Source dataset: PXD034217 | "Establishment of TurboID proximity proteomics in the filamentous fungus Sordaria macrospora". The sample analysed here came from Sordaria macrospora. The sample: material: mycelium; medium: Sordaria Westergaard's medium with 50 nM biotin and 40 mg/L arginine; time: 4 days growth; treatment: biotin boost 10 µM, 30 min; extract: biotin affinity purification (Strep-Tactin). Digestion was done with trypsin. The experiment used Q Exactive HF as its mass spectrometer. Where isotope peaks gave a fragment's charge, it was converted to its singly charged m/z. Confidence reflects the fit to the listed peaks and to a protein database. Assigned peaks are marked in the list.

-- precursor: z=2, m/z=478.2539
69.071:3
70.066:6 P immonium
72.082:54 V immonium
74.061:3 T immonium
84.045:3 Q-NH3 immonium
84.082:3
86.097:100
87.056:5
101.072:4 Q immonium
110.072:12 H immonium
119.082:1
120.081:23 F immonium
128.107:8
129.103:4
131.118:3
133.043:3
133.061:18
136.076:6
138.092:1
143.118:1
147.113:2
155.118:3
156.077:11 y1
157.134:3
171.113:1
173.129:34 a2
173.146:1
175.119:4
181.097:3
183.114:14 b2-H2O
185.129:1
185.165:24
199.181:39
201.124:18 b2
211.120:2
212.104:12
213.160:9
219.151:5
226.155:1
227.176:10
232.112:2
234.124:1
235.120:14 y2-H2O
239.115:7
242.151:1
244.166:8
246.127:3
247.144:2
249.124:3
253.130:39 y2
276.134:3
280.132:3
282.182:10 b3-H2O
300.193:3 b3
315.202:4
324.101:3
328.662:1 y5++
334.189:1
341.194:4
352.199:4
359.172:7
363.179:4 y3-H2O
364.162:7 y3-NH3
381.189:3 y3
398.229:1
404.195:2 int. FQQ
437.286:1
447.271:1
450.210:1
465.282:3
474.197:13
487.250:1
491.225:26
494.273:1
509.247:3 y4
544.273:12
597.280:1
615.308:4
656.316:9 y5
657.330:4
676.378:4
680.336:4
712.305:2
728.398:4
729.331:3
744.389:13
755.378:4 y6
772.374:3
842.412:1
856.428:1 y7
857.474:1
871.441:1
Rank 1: VTVFQQPH
Confidence: high
Formula: C44H66N12O12 | Calculated mass: 954.4923 Da | Precursor mass error: +1.0 ppm | Bonds covered: 7 of 7 | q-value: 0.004 | Species: Sordaria macrospora | Residues whose order the peaks leave open: none